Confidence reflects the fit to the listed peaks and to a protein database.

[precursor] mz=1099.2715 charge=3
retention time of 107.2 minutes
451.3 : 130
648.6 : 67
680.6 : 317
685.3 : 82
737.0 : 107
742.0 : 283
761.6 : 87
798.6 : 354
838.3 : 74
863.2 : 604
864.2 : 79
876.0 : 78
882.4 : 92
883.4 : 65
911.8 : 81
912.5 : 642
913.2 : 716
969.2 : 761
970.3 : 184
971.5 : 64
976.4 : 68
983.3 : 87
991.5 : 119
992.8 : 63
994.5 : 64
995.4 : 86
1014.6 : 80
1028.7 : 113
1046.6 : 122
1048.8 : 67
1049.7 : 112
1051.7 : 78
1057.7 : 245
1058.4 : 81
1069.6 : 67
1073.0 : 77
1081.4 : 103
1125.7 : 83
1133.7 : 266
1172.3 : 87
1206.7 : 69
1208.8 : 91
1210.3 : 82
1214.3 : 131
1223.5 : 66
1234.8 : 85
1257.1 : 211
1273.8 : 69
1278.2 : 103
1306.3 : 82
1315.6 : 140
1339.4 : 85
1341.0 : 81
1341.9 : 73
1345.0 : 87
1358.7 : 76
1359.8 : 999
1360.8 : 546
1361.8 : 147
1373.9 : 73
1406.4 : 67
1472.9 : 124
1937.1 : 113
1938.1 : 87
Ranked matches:
1. [TMTpro]-DFPDVISGAYIIEVIPDTPAEAGGLK[TMTpro]: 0.90
Theoretical neutral mass: 3294.7885 Da | Cleavages seen: 10 of 25 | Measured neutral mass: 3294.793 Da
Peak assignments: 451.3 y1 | 1046.6 y8 | 1359.8 y11 | 680.6 y11++ | 1472.9 y12 | 737.0 y12++ | 1081.4 y18++ | 991.5 b6 | 1206.7 b9 | 742.0 b11++ | 798.6 b12++ | 863.2 b13++ | 912.5 b14++ | 1937.1 b15 | 969.2 b15++ | 1125.7 b18++ | 1028.7 y8-H2O | 1360.8 y11 isotope | 1938.1 b15 isotope

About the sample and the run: This one is from Homo sapiens. Conditions of this sample: material: retina (macular punch inferior to fovea); mixed in multiplex: post-mortem interval 12 h and 18 h, 7 donors; fraction: high pH fraction 29% acetonitrile. Enzymatic digestion was performed using trypsin. Precursors were fragmented using CID; instrument: Orbitrap Eclipse. Fragment masses are of low resolution, good to about 0.5 m/z.